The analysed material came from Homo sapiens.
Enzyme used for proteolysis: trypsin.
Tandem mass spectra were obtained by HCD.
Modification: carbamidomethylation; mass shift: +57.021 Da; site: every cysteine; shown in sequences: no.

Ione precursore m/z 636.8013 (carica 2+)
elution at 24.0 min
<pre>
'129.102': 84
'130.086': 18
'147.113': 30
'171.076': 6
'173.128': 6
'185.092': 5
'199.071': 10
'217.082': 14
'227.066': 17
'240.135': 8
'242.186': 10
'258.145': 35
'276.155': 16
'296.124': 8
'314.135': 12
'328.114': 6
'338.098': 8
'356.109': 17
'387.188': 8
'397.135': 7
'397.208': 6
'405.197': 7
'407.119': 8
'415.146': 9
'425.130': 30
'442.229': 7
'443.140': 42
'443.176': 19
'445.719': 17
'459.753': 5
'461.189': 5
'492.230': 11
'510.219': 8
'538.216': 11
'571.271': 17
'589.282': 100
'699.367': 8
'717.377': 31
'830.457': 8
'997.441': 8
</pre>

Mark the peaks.
| m/z | ion |
|---|---|
| 147.113 | y1 +K |
| 276.155 | y2 +E |
| 405.197 | y3 +E |
| 492.230 | y4 +S |
| 589.282 | y5 +P |
| 717.377 | y6 +K |
| 830.457 | y7 +L |
| 227.066 | b2 +(pyro)-QD |
| 356.109 | b3 +E |
| 443.140 | b4 +S |
| 997.441 | b9 |
| 129.102 | y1-H2O |
| 130.086 | y1-NH3 |
| 258.145 | y2-H2O |
| 387.188 | y3-H2O |
| 571.271 | y5-H2O |
| 699.367 | y6-H2O |
| 338.098 | b3-H2O |
| 425.130 | b4-H2O |
| 538.216 | b5-H2O |
| 199.071 | a2 |
| 328.114 | a3 |
| 415.146 | a4 |
| 185.092 | int(PS) |
| 217.082 | int(ES) |
| 242.186 | int(LK) |
| 296.124 | int(PSE-H2O) |
| 314.135 | int(PSE) |
| 442.229 | int(KPSE) |
| 443.176 | int(PSEE) |

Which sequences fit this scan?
{"(pyro)-QDESLKPSEEK": "almost certain, 99%"}

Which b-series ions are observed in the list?
b2, b3, b4 and b9.

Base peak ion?
Peak m/z 589.282 -> y5: the last 5 residues (PSEEK), charge 1+.

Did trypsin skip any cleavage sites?
No missed cleavages.